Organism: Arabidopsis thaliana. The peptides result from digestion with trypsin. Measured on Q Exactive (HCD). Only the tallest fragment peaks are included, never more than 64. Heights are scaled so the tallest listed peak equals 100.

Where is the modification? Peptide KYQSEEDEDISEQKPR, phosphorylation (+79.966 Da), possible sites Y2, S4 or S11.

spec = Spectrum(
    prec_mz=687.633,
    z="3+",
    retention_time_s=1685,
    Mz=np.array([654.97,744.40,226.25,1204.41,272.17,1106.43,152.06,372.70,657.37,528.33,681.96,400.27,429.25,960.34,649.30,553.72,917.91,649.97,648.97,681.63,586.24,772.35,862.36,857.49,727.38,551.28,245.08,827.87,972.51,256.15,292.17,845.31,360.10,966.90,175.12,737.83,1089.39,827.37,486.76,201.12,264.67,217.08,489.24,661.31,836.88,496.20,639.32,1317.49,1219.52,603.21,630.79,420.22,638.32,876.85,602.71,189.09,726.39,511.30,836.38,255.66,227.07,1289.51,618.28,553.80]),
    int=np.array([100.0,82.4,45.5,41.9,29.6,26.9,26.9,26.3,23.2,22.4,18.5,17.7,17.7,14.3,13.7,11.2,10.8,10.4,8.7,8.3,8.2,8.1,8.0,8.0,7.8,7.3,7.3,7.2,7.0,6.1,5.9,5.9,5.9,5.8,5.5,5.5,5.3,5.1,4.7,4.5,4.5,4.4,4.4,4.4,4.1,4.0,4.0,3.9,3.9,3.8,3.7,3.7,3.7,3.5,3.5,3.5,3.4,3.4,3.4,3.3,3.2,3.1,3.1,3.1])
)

Fits S4, not Y2: b2 at 292.17 and b3 at 420.22. The fragment evidence, y6++ at 372.70, y6 at 744.40 and b9 at 1204.41, agrees with S4 but not with S11. Position of the modification: S4. Written out: KYQS(ph)EEDEDISEQKPR.

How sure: confident
Annotation: 175.12 is y1 +R, 272.17 is y2 +P, 400.27 is y3 +K, 528.33 is y4 +Q, 264.67 is y4++, 657.37 is y5 +E, 744.40 is y6 +S, 372.70 is y6++, 857.49 is y7 +I, 429.25 is y7++, 972.51 is y8 +D, 486.76 is y8++, 551.28 is y9++ +E, 737.83 is y12++ +EED, 966.90 is y15++ +YQS(ph), 292.17 is b2 +KY, 420.22 is b3 +Q, 845.31 is b6 +S(ph)EE, 960.34 is b7 +D, 1089.39 is b8 +E, 1204.41 is b9 +D, 602.71 is b9++, 1317.49 is b10 +I, 511.30 is y4-NH3, 256.15 is y4-NH3++, 726.39 is y6-H2O, 727.38 is y6-NH3, 772.35 is y13-H3PO4++, 836.38 is y14-H3PO4++, 876.85 is y14-NH3++, 917.91 is y15-H3PO4++, 489.24 is b4-H3PO4, 618.28 is b5-H3PO4, 862.36 is b7-H3PO4, 496.20 is b8-H3PO4++, 1106.43 is b9-H3PO4, 553.72 is b9-H3PO4++, 1219.52 is b10-H3PO4, 654.97 is precursor-H3PO4+++, 681.63 is precursor-H2O+++, 681.96 is precursor-NH3+++, 189.09 is int(SE-CO), 201.12 is int(IS), 217.08 is int(SE), 227.07 is int(ED-H2O), 245.08 is int(ED), 360.10 is int(DED), 603.21 is b9++ isotope, 836.88 is y14-H3PO4++ isotope